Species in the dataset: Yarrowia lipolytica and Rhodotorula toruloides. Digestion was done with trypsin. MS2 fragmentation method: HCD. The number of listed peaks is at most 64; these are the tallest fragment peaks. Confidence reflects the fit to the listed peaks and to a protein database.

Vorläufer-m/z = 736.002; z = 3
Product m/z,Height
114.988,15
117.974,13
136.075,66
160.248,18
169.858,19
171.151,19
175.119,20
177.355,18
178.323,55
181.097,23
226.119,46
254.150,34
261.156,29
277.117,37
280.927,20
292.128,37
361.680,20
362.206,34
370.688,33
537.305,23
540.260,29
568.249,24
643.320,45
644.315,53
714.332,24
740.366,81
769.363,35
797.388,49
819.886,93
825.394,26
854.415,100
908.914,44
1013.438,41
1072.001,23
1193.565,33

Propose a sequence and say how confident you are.
  EFYQPQGYGGPQGGPPQGGER 0.99

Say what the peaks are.
136.075 → imm(Y)
175.119 → y1
181.097 → y3²⁺
226.119 → int. QP
277.117 → b2
292.128 → int. YQ
361.680 → y7-H2O²⁺
370.688 → y7²⁺
540.260 → y11²⁺
568.249 → b4
643.320 → y6
740.366 → y7
797.388 → y8
819.886 → y17²⁺
854.415 → y9
1013.438 → b8
1193.565 → y13

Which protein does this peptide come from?
Cysteine-rich transmembrane CYSTM domain-containing protein (Rt10032_c22g6607, A0A511KQE8, Rhodotorula toruloides), residues 5 to 25; it is shared, with other genes numbering 1.